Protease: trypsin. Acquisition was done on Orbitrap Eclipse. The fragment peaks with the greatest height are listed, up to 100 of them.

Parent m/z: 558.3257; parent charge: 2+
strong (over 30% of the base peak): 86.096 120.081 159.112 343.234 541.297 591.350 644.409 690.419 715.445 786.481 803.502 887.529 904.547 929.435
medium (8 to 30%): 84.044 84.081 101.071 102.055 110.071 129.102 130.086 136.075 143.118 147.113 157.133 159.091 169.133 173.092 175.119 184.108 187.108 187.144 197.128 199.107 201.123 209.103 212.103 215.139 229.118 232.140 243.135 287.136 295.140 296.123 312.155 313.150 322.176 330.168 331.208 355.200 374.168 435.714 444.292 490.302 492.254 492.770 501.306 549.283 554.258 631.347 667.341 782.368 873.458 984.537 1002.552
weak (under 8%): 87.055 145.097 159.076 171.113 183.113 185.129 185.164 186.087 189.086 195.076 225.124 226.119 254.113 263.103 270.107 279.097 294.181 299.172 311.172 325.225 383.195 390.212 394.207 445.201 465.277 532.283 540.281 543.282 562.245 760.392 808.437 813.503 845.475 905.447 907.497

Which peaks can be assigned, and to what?
86.096 → L/I immonium
715.445 → y7
644.409 → y6
887.529 → y9
786.481 → y8
175.119 → y1
201.123 → a2
229.118 → b2
1002.552 → y10
444.292 → y4
312.155 → b3-H2O
232.140 → y2
331.208 → y3
330.168 → b3
984.537 → y10-H2O
383.195 → b4-H2O

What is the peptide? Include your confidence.
LDTAASLLVGR (confident, 99%)
Further peaks fit a co-eluting peptide: NPTIVTFPVK, charge 2, m/z 558.32; its peaks: y1 147.113, b2 212.103, b3 313.150, y3 343.234, y4 490.302, y5 591.350, y6 690.419, y7 803.502, y8 904.547